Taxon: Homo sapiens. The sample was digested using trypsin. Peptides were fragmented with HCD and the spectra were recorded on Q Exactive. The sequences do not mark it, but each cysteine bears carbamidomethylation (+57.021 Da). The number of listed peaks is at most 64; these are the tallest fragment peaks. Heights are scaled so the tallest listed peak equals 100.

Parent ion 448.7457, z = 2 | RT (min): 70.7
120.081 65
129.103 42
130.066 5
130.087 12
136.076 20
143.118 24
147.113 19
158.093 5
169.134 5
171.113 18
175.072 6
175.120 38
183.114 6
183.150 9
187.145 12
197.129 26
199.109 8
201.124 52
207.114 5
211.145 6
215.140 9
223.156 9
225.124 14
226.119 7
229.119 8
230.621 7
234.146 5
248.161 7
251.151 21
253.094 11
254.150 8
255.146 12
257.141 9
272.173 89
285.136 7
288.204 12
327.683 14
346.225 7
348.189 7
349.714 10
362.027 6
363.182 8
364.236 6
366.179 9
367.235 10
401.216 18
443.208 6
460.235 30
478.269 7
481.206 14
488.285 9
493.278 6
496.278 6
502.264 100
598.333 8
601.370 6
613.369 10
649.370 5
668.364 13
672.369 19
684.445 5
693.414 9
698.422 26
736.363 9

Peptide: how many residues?
A total of 8 residues.

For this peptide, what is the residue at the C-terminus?
The residue is arginine (R).

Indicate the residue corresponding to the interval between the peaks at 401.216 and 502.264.
The residue mass of threonine (T) is 101.048, which matches the gap of 101.048.

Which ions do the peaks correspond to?
y1 at 175.120 | y2 at 272.173 | y3 at 401.216 | y4 at 502.264 | y6 at 672.369 | b2 at 225.124 | b5 at 496.278 | y1-17 at 158.093 | y2-17 at 255.146 | y6-18(2+) at 327.683 | b2-18 at 207.114 | b5-18 at 478.269 | a2 at 197.129 | a3 at 254.150

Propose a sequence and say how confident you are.
(pyro)-QLGLTEPR
Estimated confidence: very strong